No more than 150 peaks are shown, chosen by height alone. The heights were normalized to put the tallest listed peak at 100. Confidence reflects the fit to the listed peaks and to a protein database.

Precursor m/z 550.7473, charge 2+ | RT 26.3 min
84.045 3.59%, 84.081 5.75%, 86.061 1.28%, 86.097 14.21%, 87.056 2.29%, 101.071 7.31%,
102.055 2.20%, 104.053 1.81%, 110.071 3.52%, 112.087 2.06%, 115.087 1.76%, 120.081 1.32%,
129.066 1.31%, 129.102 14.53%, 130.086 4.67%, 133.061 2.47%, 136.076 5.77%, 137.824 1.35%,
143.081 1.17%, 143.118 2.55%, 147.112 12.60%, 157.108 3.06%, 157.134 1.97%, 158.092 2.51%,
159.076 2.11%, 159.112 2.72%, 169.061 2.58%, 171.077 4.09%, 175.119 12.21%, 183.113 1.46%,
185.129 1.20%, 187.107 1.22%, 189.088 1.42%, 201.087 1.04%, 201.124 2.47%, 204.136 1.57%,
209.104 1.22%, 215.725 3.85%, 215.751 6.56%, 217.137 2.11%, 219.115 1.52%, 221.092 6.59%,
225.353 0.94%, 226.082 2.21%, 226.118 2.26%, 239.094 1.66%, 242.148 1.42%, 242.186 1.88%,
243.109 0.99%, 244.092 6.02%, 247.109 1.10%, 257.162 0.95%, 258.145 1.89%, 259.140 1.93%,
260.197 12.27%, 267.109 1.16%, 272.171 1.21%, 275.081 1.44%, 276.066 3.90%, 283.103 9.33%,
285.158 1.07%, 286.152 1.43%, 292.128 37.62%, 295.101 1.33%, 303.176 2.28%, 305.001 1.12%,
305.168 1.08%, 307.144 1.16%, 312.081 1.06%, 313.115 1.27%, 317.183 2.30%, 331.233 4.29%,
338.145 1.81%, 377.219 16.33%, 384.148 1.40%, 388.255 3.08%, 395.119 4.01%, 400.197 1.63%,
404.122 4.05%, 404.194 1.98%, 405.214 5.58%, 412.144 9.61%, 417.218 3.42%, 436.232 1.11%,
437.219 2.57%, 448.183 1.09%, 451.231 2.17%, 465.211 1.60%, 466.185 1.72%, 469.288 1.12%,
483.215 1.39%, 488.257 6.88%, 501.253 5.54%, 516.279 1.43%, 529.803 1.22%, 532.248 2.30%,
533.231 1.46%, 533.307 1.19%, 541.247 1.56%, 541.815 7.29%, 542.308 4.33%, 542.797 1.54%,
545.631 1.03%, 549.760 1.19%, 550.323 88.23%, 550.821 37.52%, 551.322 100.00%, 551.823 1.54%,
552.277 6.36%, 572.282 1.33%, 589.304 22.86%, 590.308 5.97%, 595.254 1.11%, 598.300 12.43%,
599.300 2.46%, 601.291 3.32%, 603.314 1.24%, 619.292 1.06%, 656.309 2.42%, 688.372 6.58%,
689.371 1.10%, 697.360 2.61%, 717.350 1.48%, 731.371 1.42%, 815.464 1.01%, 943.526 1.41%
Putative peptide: NC(cam)EVPPPC(cam)K (90%)
PTMs: carbamidomethylation on C2 and carbamidomethylation on C8 | Calculated mass: 1099.4791 Da | Intensity explained: 11% | Bonds covered: 7 of 8 | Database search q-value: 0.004 | Observed mass: 1099.480 Da | Order taken from the database: N1-C2
Explained peaks:
mz,ion
147.112,y1 +K
307.144,y2 +C(cam)
404.194,y3 +P
501.253,y4 +P
598.300,y5 +P
275.081,b2 +NC(cam)
404.122,b3 +E
129.102,y1-H2O
130.086,y1-NH3
87.056,a1
84.045,imm E-H2O
84.081,imm K-NH3
102.055,imm E
599.300,y5 isotope

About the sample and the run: Protease: trypsin. Instrument used: Q Exactive HF-X. Fragmentation used: HCD.